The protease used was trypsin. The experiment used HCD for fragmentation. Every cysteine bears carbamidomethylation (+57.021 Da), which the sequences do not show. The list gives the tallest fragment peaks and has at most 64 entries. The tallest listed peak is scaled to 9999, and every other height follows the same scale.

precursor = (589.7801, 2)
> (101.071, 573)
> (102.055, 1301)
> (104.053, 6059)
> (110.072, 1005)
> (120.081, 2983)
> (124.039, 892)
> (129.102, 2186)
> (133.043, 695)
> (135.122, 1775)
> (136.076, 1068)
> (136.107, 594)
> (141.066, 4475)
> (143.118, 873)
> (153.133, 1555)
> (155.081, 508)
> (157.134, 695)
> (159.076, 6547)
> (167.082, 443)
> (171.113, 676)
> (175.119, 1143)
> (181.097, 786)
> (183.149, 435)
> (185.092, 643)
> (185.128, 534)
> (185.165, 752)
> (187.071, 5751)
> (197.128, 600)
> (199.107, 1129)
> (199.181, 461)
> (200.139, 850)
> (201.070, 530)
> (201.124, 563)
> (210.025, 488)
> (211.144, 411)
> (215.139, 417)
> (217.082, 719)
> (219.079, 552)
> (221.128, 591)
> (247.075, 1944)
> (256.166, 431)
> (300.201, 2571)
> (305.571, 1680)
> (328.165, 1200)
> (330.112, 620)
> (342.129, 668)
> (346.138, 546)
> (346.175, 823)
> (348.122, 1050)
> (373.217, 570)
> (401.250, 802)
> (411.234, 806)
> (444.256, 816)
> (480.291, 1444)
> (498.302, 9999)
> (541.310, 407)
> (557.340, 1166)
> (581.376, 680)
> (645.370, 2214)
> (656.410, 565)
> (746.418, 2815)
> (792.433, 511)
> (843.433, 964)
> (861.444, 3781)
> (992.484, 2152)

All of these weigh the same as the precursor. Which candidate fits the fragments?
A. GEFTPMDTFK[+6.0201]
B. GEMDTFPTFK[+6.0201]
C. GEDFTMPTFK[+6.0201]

Option B, GEMDTFPTFK[+6.0201]. Matched b and y ion counts: 5 for A, 9 for B and 6 for C.

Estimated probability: 99%
Ion assignments: 153.133 is y1, 300.201 is y2, 401.250 is y3, 498.302 is y4, 645.370 is y5, 746.418 is y6, 861.444 is y7, 992.484 is y8, 187.071 is b2, 135.122 is y1-H2O, 136.107 is y1-NH3, 480.291 is y4-H2O, 843.433 is y7-H2O, 159.076 is a2, 171.113 is internal PT-CO, 181.097 is internal PT-H2O, 199.107 is internal PT, 217.082 is internal DT, 219.079 is internal MD-CO, 247.075 is internal MD, 328.165 is internal TFP-H2O, 330.112 is internal MDT-H2O, 346.175 is internal TFP, 348.122 is internal MDT, 102.055 is E immonium, 104.053 is M immonium, 120.081 is F immonium